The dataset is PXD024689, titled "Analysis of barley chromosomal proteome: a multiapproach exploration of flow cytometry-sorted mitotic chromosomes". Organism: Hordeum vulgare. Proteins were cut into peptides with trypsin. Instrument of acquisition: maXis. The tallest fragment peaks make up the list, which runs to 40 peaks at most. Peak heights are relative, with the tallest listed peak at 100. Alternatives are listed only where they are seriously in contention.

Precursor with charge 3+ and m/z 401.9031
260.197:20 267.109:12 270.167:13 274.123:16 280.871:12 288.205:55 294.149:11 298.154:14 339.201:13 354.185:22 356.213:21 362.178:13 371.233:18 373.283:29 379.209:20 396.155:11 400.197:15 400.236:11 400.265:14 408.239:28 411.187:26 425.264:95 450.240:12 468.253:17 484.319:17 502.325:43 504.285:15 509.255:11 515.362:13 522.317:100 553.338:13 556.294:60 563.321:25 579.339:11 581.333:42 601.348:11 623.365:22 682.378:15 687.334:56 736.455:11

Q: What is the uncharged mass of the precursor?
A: The expression (m/z − 1.00728) × 3 evaluates to 1202.687 Da.

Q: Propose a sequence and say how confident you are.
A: (-17.03)-QLDKITPHLR
Probability correct: 99%

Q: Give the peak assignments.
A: y(2) = 288.205 | y(3)-NH3 = 408.239 | y(3) = 425.264 | b(4)-H2O = 450.240 | b(4) = 468.253 | y(4) = 522.317 | a(5) = 553.338 | b(5)-H2O = 563.321 | b(5) = 581.333 | y(5) = 623.365 | b(6) = 682.378 | y(6) = 736.455